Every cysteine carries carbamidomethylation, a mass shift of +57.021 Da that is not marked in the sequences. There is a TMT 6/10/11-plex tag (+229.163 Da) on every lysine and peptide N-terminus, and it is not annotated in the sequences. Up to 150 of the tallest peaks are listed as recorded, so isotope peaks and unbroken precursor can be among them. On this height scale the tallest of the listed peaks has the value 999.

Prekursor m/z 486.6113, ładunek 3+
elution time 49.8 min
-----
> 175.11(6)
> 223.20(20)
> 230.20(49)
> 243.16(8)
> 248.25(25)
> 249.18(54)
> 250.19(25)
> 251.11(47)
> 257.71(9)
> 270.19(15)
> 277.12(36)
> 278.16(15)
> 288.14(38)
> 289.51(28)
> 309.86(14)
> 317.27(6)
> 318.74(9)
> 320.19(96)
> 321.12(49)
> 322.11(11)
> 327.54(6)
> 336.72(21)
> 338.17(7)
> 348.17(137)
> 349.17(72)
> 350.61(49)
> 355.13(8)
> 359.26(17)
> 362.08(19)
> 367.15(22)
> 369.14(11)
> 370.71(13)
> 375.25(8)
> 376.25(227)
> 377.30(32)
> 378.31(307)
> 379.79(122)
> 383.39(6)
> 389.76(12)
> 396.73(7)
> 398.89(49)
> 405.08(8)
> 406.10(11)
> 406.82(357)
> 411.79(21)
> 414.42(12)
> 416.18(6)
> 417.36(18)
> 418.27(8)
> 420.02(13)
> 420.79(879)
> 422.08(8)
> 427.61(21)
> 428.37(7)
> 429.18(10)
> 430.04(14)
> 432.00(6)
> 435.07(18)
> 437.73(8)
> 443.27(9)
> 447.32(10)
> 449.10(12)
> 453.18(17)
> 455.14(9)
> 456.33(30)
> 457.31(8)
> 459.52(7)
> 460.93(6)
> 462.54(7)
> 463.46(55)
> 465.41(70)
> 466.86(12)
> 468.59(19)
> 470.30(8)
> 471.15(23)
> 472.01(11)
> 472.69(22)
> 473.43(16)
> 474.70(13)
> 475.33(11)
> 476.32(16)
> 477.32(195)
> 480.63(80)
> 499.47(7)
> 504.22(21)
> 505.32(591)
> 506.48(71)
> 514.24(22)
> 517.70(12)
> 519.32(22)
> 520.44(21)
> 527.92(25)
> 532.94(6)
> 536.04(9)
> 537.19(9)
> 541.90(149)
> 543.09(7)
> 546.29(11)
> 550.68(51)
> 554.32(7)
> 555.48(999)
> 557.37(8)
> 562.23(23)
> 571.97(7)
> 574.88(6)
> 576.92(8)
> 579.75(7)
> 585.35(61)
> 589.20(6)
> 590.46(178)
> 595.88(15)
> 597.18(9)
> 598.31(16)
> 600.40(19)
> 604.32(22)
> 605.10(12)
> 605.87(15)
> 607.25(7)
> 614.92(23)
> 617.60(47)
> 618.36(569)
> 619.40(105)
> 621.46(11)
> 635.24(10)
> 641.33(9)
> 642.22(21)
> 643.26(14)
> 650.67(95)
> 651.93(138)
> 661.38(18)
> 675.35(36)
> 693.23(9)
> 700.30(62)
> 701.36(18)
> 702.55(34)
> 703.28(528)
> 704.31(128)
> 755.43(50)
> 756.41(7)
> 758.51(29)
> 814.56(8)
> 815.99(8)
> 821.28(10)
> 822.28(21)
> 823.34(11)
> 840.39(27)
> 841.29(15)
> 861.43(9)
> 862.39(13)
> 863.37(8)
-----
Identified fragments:
mz,ion
420.79,b5++
505.32,y2
618.36,y3
703.28,b4
378.31,y4++
376.25,y1
477.32,b6++
590.46,b3
541.90,b7++
704.31,b4 13C
619.40,y3 13C
480.63,precursor-H2O+++
506.48,y2 13C
755.43,y4
377.30,y1 13C
840.39,b5
562.23,a3
519.32,b2
841.29,b5 13C
756.41,y4 13C
Rank 1: ECALHLEK, 0.99
PTMs: only the fixed ones | Chemical formula: C58[13C]8H110N14[15N]2O18S | Mass error: +0.5 ppm | Matched intensity: 50% | Bond coverage: 6 of 7 | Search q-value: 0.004 | Source protein: Ferritin heavy chain (FTH1, P02794) | Position in protein: 102-109 | Organism: Homo sapiens | Order taken from the database: E1-C2

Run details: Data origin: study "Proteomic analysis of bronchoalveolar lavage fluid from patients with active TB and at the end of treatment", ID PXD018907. The sample comes from Homo sapiens. Recorded for this sample: material: bronchoalveolar lavage fluid supernatant; mixed groups: active TB pretreatment and end of treatment in one TMT set; extract: albumin and IgG depleted, C18 StageTip fractionated peptides; fraction: fraction 3. The peptides come from proteins digested with trypsin. Fragmentation: CID; instrument: Orbitrap Fusion Lumos. Fragment masses are of low resolution, good to about 0.5 m/z.